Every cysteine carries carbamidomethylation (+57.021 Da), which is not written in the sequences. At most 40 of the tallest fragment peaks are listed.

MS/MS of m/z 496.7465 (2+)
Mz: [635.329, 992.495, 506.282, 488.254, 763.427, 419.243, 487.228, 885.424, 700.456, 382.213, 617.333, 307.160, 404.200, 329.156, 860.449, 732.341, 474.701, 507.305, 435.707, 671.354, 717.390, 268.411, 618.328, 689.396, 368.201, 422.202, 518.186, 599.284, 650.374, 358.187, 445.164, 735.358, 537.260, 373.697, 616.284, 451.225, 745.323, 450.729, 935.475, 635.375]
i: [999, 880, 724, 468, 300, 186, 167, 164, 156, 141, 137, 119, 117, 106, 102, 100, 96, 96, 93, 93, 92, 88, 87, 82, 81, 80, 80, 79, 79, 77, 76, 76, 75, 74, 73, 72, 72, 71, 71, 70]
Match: GGDKESIMR
Conf.: 99%
Modifications: none
Molecular formula: C39H69N13O15S
Precursor error: +2.8 ppm
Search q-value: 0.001
Observed mass: 991.478 Da
Residues whose order the peaks leave open: G2-D3, I7-R9
Peak identities: 373.697 y6-17(2+); 382.213 y6(2+); 419.243 y3; 487.228 b5; 506.282 y4; 635.329 y5; 763.427 y6; 860.449 y7-18; 935.475 y8; 992.495 p

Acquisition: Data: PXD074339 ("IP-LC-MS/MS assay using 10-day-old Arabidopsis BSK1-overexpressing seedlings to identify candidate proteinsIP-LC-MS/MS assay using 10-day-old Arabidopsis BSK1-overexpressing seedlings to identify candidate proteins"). Sample: Arabidopsis thaliana. Recorded for this sample: material: seedlings; time: 10 days; extract: anti-GFP immunoprecipitation. Digestion: trypsin. Fragmentation: CID; instrument: timsTOF Pro.